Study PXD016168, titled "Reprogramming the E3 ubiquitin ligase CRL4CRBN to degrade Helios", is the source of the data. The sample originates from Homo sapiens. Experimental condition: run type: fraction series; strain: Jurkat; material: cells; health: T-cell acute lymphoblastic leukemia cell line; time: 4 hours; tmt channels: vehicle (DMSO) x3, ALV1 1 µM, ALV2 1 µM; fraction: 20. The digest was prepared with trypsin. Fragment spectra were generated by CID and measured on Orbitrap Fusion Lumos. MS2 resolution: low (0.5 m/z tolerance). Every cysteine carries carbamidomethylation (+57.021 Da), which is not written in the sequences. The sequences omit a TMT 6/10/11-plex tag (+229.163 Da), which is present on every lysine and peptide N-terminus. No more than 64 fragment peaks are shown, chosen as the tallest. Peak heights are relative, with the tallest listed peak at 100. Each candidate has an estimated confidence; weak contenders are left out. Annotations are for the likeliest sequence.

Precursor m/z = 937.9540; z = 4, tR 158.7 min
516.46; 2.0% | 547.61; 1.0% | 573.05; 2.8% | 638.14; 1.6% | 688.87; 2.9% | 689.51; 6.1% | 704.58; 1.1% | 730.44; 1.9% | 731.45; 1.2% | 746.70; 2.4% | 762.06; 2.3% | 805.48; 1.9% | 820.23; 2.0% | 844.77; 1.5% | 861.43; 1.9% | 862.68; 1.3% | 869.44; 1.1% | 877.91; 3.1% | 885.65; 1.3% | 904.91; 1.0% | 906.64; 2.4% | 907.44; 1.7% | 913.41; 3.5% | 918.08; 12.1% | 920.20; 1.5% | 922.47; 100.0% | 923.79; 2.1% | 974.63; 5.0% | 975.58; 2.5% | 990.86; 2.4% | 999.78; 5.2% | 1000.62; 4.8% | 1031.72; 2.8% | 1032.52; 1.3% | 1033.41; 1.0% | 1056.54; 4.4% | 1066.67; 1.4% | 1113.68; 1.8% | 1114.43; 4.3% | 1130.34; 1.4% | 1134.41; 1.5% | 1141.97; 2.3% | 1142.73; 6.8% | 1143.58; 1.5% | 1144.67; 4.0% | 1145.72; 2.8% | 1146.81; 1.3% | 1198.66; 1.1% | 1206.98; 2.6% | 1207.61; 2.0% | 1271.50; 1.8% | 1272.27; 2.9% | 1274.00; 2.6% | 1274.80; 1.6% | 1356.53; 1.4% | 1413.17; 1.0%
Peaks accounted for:
* 974.63 = b7
* 975.58 = b7+i
Leading candidate: VTGNEMLGLEEGDLEDDFDPAQHDQLM(ox)QK
Certainty: fairly confident, 90%
Modifications: oxidation on M27
Matched intensity: 3%
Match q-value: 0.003
Measured neutral mass: 3747.787 Da
Residues whose order the peaks leave open: V1-L7, G8-K29